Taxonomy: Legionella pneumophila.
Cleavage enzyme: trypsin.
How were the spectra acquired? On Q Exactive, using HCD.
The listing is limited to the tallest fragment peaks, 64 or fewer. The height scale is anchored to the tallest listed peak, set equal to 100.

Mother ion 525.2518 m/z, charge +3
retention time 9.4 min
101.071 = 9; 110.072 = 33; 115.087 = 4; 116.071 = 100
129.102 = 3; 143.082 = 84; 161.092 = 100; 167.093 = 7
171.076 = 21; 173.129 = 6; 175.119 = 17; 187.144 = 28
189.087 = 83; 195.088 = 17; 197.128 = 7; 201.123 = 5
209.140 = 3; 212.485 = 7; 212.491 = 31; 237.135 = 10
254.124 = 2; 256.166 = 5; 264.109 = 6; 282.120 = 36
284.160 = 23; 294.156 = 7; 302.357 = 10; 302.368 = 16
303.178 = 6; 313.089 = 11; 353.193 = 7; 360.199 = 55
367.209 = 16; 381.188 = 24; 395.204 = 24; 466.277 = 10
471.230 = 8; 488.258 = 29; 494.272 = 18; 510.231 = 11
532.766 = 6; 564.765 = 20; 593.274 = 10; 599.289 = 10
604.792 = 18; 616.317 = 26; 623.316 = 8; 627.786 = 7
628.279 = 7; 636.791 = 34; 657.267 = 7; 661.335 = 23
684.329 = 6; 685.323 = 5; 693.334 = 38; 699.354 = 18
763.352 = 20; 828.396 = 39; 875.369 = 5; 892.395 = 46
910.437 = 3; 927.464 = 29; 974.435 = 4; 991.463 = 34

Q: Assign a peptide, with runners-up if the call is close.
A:
#1 STLSGHVEM(ox)QQGQR: 99%

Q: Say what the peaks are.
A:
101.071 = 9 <immonium Q>; 110.072 = 33 <immonium H>; 115.087 = 4 <n/a>; 116.071 = 100 <n/a>
129.102 = 3 <n/a>; 143.082 = 84 <n/a>; 161.092 = 100 <a2>; 167.093 = 7 <internal GH-CO>
171.076 = 21 <b2-H2O>; 173.129 = 6 <internal LS-CO>; 175.119 = 17 <y1>; 187.144 = 28 <n/a>
189.087 = 83 <b2>; 195.088 = 17 <internal GH>; 197.128 = 7 <n/a>; 201.123 = 5 <internal LS>
209.140 = 3 <internal HV-CO>; 212.485 = 7 <n/a>; 212.491 = 31 <n/a>; 237.135 = 10 <internal HV>
254.124 = 2 <n/a>; 256.166 = 5 <n/a>; 264.109 = 6 <internal SGH-H2O>; 282.120 = 36 <internal SGH>
284.160 = 23 <b3-H2O>; 294.156 = 7 <internal GHV>; 302.357 = 10 <n/a>; 302.368 = 16 <n/a>
303.178 = 6 <y2>; 313.089 = 11 <n/a>; 353.193 = 7 <n/a>; 360.199 = 55 <y3>
367.209 = 16 <n/a>; 381.188 = 24 <internal SGHV>; 395.204 = 24 <internal LSGH>; 466.277 = 10 <n/a>
471.230 = 8 <y4-NH3>; 488.258 = 29 <y4>; 494.272 = 18 <n/a>; 510.231 = 11 <n/a>
532.766 = 6 <y9-CH4SO++>; 564.765 = 20 <y9++>; 593.274 = 10 <y10++>; 599.289 = 10 <y5-NH3>
604.792 = 18 <y11-CH4SO++>; 616.317 = 26 <y5>; 623.316 = 8 <n/a>; 627.786 = 7 <n/a>
628.279 = 7 <y11-NH3++>; 636.791 = 34 <y11++>; 657.267 = 7 <n/a>; 661.335 = 23 <y12-CH4SO++>
684.329 = 6 <y12-H2O++>; 685.323 = 5 <n/a>; 693.334 = 38 <y12++>; 699.354 = 18 <y6-CH4SO>
763.352 = 20 <y6>; 828.396 = 39 <y7-CH4SO>; 875.369 = 5 <y7-NH3>; 892.395 = 46 <y7>
910.437 = 3 <n/a>; 927.464 = 29 <y8-CH4SO>; 974.435 = 4 <y8-NH3>; 991.463 = 34 <y8>

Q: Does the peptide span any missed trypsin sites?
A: There are none.

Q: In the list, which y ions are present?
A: y1, y2, y3, y4, y5, y6, y7, y8, y9, y10, y11 and y12.

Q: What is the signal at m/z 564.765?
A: The ion y9++ accounts for m/z 564.765: the last 9 residues (HVEMQQGQR), charge 2+.

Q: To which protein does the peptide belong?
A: LPS-assembly protein LptD (lptD, Q5ZYR4), residues 96 to 109.